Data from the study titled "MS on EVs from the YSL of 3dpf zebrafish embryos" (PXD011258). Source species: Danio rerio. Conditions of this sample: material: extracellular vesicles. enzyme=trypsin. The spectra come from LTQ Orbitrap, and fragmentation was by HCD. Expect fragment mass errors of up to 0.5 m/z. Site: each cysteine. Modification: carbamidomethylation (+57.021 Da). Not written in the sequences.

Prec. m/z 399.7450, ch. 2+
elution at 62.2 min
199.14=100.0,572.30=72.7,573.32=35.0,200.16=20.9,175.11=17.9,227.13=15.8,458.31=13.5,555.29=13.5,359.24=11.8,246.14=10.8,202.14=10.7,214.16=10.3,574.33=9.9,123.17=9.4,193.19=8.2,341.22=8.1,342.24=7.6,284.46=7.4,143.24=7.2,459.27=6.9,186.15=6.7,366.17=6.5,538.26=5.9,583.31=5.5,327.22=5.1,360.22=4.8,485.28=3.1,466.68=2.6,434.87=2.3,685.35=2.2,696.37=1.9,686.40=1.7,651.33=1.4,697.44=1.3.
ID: LINVSPR
Confidence: probable
Other contenders: none in contention
Modifications: none | Calculated monoisotopic mass: 797.4759 Da | Share of listed intensity explained: 65% | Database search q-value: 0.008 | Protein: Macrophage-stimulating protein receptor isoform X1 (mst1ra, A0AC58JVN8) | Residues: 498-504 | Residues the ladder does not order: S5-P6
Annotated peaks: 175.11 = y1, 199.14 = a2, 227.13 = b2, 341.22 = b3, 359.24 = y3, 458.31 = y4, 555.29 = y5-NH3, 572.30 = y5, 573.32 = y5 M+1, 685.35 = y6